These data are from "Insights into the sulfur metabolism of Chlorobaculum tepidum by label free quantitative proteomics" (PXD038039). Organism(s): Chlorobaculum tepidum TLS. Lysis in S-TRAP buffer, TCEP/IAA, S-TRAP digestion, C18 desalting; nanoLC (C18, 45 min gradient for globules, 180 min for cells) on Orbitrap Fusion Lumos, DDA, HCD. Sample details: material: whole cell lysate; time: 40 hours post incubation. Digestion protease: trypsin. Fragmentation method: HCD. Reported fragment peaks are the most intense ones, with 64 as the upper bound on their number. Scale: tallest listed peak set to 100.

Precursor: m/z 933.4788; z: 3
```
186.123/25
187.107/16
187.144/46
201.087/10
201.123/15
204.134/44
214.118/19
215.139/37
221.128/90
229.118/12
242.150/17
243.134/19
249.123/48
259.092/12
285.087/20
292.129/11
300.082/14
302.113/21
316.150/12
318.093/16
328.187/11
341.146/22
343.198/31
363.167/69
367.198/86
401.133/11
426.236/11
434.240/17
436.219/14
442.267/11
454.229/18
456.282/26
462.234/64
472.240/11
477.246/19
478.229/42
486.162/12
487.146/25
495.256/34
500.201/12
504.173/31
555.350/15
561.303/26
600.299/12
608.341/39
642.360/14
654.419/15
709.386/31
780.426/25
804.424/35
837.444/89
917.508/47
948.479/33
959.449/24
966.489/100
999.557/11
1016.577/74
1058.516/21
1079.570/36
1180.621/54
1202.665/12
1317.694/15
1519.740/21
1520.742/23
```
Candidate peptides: {"TFNVVKDLVWDSDVTIEGATLQYGK": "almost certain"}
Modified residues: none
Theoretical neutral mass: 2797.4174 Da
Precursor mass error: -1.0 ppm
Backbone bonds with an ion: 20 of 24
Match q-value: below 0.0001
Species: Chlorobaculum tepidum
Identified fragments:
y2-H2O	186.123
y2-NH3	187.107
internal TI-CO	187.144
internal VT	201.123
y2	204.134
internal NV	214.118
internal TI	215.139
a2	221.128
internal DL	229.118
internal LQ	242.150
internal IE	243.134
b2	249.123
internal QY	292.129
internal DSD-H2O	300.082
internal WD	302.113
internal DVT	316.150
internal DSD	318.093
internal DLV	328.187
internal VKD	343.198
b3	363.167
y3	367.198
a4	434.240
internal VVKD	442.267
internal VKDL	456.282
b4	462.234
y4-H2O	477.246
y4-NH3	478.229
y4	495.256
internal WDSD	504.173
b5	561.303
y5	608.341
y6	709.386
y7	780.426
b7	804.424
y8	837.444
b8	917.508
y9-H2O	948.479
y9	966.489
b9-NH3	999.557
b9	1016.577
y10	1079.570
y11	1180.621
b10	1202.665
b11	1317.694
b13	1519.740
b13 isotope	1520.742